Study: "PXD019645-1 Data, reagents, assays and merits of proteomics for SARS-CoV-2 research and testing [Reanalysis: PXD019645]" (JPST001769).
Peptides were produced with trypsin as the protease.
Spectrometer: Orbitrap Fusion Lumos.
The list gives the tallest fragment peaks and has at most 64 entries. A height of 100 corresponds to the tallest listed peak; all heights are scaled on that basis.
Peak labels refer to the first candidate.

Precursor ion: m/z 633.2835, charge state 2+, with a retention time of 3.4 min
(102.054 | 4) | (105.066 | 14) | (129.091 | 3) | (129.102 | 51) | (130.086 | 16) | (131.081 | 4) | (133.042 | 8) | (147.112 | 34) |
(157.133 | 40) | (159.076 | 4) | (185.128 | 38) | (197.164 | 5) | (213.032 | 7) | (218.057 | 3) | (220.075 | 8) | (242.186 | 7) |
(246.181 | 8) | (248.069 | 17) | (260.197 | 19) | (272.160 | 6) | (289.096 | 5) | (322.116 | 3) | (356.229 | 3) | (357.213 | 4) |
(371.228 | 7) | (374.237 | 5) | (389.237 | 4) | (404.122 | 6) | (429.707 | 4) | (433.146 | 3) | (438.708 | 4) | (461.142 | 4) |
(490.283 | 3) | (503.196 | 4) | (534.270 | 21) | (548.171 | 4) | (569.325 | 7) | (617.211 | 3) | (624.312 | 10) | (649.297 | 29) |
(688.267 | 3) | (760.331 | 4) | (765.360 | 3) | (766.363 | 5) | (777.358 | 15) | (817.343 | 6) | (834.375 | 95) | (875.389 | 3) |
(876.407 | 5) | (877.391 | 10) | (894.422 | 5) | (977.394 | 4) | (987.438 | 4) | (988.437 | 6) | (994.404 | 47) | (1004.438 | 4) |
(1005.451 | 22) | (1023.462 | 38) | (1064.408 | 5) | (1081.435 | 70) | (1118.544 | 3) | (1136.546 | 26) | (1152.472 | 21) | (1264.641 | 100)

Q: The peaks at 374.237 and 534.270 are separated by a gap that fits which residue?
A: The observed gap, 160.033, agrees with the residue mass of cysteine (C) with carbamidomethylation, 160.031.

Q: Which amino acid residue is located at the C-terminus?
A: It is lysine (K).

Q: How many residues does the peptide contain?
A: A total of 11 residues.

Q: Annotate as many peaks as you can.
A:
  147.11 y1
  246.18 y2
  374.24 y3
  534.27 y4
  649.30 y5
  777.36 y6
  834.38 y7
  994.40 y8
  1081.44 y9
  1152.47 y10
  185.13 b2
  272.16 b3
  129.10 y1-18
  130.09 y1-17
  356.23 y3-18
  357.21 y3-17
  760.33 y6-17
  817.34 y7-17
  1064.41 y9-17
  157.13 a2
  131.08 int AS-28
  159.08 int AS
  218.06 int C[Carbamidomethyl]G
  220.08 int SC[Carbamidomethyl]-28
  248.07 int SC[Carbamidomethyl]
  289.10 int C[Carbamidomethyl]Q
  404.12 int QDC[Carbamidomethyl]
  433.15 int SC[Carbamidomethyl]GQ
  461.14 int C[Carbamidomethyl]GQD
  133.04 immonium C(cam)

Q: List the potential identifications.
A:
* LASC[Carbamidomethyl]GQDC[Carbamidomethyl]QVK, confident, 99%

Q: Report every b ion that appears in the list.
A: b2 and b3.

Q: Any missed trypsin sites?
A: None were missed.

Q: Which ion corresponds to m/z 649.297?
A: m/z 649.297 = y5; the last 5 residues (DCQVK), charge 1+.